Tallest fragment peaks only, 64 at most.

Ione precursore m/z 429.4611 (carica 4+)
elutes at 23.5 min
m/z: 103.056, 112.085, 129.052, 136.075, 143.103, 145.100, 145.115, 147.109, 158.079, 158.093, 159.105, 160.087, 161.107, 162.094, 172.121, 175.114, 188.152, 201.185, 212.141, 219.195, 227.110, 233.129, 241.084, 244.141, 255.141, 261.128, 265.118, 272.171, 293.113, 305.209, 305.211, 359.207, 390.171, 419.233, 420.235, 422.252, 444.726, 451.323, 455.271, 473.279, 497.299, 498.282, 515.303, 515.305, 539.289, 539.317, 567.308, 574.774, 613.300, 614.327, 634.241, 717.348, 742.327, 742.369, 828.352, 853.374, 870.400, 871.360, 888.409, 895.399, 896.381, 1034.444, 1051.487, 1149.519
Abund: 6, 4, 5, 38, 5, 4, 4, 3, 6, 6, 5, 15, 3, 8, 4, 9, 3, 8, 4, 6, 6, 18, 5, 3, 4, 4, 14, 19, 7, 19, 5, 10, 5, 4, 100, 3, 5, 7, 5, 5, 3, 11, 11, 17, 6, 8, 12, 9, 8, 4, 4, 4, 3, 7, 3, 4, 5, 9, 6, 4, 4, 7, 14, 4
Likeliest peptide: [iTRAQ8plex]-DFPYEEDSRPR
Est. probability: 99%
Modifications: an iTRAQ 8-plex tag on the N-terminus
Chemical formula: C68[13C]7H111N20[15N]O25
Calculated monoisotopic mass: 1713.8265 Da
Error: -6.5 ppm
Explained intensity: 53%
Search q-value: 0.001
Measured neutral mass: 1713.815 Da
Assignments:
136.075,immonium Y
158.093,y1-NH3
244.141,int(SR)
255.141,y2-NH3
265.118,int(YE-CO)
272.171,y2
293.113,int(YE)
305.211,whole tag
420.235,b1
497.299,y4-H2O
498.282,y4-NH3
515.305,y4
539.317,a2
567.308,b2
574.774,y9 2+
613.300,y5-NH3
870.400,y7-H2O
888.409,y7
1034.444,y8-NH3
1051.487,y8

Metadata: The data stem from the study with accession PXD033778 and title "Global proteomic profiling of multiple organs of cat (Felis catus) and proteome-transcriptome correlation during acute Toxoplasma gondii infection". Species sampled: Felis catus. Tissue lysed in urea/thiourea, trypsin digestion, 8-plex iTRAQ labelling, SCX into 20 fractions, nanoLC on C18, TripleTOF 5600 data-dependent acquisition. Sample conditions: time: 7 days post-infection. Digestion protease: trypsin. The instrument used was TripleTOF 5600.